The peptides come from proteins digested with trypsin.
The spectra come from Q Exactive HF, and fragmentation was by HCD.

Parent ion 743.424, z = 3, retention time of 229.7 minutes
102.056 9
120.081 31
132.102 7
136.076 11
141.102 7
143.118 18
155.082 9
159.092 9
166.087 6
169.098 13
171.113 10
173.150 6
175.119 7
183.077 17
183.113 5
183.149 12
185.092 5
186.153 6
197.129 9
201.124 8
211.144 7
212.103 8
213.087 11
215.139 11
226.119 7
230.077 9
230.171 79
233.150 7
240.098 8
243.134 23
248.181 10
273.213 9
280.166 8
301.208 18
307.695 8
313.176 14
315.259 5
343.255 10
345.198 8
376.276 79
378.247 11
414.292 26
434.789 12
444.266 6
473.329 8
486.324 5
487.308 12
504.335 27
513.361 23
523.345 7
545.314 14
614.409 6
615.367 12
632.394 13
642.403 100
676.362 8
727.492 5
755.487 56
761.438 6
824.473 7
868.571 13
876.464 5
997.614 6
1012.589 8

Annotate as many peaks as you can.
102.06 → Imm-E
143.12 → GL-CO internal
171.11 → GL internal
215.14 → EI-CO internal
230.08 → ND internal
230.17 → whole tag
243.13 → EI internal
273.21 → a1
301.21 → b1
376.28 → y1
414.29 → b2
486.32 → y2-H2O
487.31 → y2-NH3
504.34 → y2
513.36 → b3
614.41 → a4
615.37 → y3-NH3
632.39 → y3
642.40 → b4
727.49 → a5
755.49 → b5
761.44 → y4
868.57 → b6
876.46 → y5
997.61 → b7

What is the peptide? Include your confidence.
[+229.1629]-ALVEIIEAGLNDEQQK[+229.1629]
How sure: 99%

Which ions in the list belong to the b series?
b1, b2, b3, b4, b5, b6 and b7.

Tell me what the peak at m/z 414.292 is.
The annotation at m/z 414.292 is b2, which stands for the first 2 residues (AL), charge 1+.

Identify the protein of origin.
Uncharacterized protein (EMIHUDRAFT_447448, R1FRG6), residues 589 to 604 (shared; other genes: 2).

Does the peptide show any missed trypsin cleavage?
None present.